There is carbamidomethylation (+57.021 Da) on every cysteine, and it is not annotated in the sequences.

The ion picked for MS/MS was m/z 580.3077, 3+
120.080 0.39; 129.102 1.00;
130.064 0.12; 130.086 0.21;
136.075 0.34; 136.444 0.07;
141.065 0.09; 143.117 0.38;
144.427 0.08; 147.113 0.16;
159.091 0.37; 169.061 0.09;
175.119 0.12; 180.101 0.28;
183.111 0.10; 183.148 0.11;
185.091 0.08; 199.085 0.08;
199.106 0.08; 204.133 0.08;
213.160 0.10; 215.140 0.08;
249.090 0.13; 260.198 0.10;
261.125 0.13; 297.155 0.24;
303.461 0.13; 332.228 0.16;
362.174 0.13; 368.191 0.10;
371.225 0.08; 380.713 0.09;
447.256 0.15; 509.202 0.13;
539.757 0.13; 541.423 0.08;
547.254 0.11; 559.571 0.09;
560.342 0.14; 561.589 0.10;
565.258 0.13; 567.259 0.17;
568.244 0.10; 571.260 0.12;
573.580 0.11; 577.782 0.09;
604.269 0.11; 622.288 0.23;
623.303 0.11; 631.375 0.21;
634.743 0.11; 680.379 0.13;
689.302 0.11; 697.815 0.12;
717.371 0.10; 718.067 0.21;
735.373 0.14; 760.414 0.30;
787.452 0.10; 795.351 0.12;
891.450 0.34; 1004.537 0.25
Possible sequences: {"IM(ox)TM(ox)LLIMEALDKGK": "99%"}
Modified residues: oxidation on M2 and oxidation on M4
Formula: C75H135N17O23S3
Calculated monoisotopic mass: 1737.9079 Da
Precursor mass error: -3.8 ppm
Share of listed intensity explained: 42%
Cleavages seen: 13 of 14
From protein: serine-type D-Ala-D-Ala carboxypeptidase (BATR1942_10020, A0ABM5LYH5)
Position in protein: 68-82
Species: Bacillus atrophaeus
Measured neutral mass: 1737.901 Da
Stretches of unproven order: I1-M2
Marked peaks: 129.102: y1-H2O, 130.086: y1-NH3, 147.113: y1, 204.133: y2, 261.125: b2, 332.228: y3, 362.174: b3, 380.713: y7++, 447.256: y4, 509.202: b4, 560.342: y5, 604.269: b5-H2O, 622.288: b5, 631.375: y6, 680.379: y12-H2O++, 717.371: b6-H2O, 735.373: b6, 760.414: y7, 891.450: y8, 1004.537: y9

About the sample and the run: Sample from Bacillus atrophaeus ATCC 9372. Sample conditions: strain: ATCC 9372; material: spores; extract: SDS-PAGE single band, trypsin digest. Peptides were produced with trypsin as the protease. Spectra from Q Exactive HF.